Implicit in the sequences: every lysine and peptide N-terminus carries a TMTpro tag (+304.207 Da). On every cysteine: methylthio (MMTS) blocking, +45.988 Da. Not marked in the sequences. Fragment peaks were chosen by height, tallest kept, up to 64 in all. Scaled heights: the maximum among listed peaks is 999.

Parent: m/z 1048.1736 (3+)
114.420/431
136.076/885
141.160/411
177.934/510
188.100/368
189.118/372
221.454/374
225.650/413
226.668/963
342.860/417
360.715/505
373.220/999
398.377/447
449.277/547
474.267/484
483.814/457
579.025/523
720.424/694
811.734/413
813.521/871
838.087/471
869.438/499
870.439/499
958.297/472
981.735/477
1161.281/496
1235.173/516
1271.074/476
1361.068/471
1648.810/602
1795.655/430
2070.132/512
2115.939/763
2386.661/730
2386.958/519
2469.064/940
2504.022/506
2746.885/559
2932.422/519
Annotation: {"immonium Y": 136.08, "y3+": 373.22, "y4+": 474.27, "b4+": 720.42, "y7+": 813.52, "y15+": 1648.81}
Peptide call: SSLQYSSPAPDGCGDQTLGDLLLTPTR
Confidence: weak
Observed mass: 3141.499 Da

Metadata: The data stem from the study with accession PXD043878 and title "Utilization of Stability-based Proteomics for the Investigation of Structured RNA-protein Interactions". Derived from Homo sapiens. Sample details: strain: LNCaP; material: nuclear lysate. Peptides were generated by digestion with trypsin. Acquisition details: instrument Orbitrap Exploris 480, fragmentation HCD.